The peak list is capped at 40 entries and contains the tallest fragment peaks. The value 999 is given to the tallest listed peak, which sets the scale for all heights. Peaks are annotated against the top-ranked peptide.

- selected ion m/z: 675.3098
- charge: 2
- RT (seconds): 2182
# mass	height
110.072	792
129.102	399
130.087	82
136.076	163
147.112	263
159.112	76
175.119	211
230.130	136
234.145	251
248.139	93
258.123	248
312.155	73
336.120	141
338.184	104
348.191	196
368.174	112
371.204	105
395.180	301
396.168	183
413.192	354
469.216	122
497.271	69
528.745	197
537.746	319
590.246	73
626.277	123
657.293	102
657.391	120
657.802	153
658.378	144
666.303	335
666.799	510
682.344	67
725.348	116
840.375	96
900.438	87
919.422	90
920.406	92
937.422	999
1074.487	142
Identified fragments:
937.42: y8
110.07: imm. H
666.80: prec-NH3 2+
129.10: y1-H2O
413.19: b3
666.30: prec-H2O 2+
537.75: y9 2+
395.18: b3-H2O
147.11: y1
234.15: y2
258.12: b2-H2O
528.75: y9-H2O 2+
348.19: y3
396.17: b3-NH3
136.08: imm. Y
1074.49: y9
626.28: y5
469.22: y8 2+
725.35: y6
840.38: y7
248.14: a2
920.41: y8-NH3
919.42: y8-H2O
130.09: y1-NH3
312.16: PDV internal
590.25: PDVYD internal
Rank 1: QFHPDVYDNSK
Chance of being right: 0.99
Chemical formula: C60H84N16O20; Matched intensity: 80%; Backbone bonds with an ion: 8 of 10; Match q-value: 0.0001; Observed mass: 1348.605 Da

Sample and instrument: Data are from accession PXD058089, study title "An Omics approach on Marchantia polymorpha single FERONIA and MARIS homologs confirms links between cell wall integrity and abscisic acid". Sample source (organism): Marchantia polymorpha. Experimental condition: run type: fraction series; material: thallus with rhizoids; pooled conditions: Tak-1, Tak-2, Mpfer-1, Mpmri-1; extract: strong cation exchange fractionation; fraction: SCX fraction 8. The digesting enzyme was trypsin. MS2 spectra: HCD, acquired on Q Exactive Plus.